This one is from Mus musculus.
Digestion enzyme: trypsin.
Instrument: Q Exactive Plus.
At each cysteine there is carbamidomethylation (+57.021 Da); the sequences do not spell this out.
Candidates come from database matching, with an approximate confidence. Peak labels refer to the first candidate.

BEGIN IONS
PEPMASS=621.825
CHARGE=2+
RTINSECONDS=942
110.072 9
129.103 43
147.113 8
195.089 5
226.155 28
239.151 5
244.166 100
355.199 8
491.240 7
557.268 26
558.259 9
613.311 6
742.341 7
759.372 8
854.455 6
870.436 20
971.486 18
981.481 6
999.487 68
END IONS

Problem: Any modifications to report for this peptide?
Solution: No modifications to list.

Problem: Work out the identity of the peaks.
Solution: 147.113 y1; 244.166 y2; 557.268 b5; 870.436 b8; 999.487 b9; 129.103 y1-H2O; 226.155 y2-H2O; 355.199 y3-H2O; 239.151 b2-NH3; 981.481 b9-H2O; 491.240 b9-H2O(2+); 971.486 a9; 613.311 precursor-NH3(2+)

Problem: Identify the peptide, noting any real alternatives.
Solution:
* VREGDGQKEPK, very high

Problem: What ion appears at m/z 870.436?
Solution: You are looking at b8 at m/z 870.436, which corresponds to the first 8 residues (VREGDGQK), charge 1+.

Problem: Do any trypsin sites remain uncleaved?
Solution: It contains 2, located after R2 and K8.

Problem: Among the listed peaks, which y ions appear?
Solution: y1 and y2.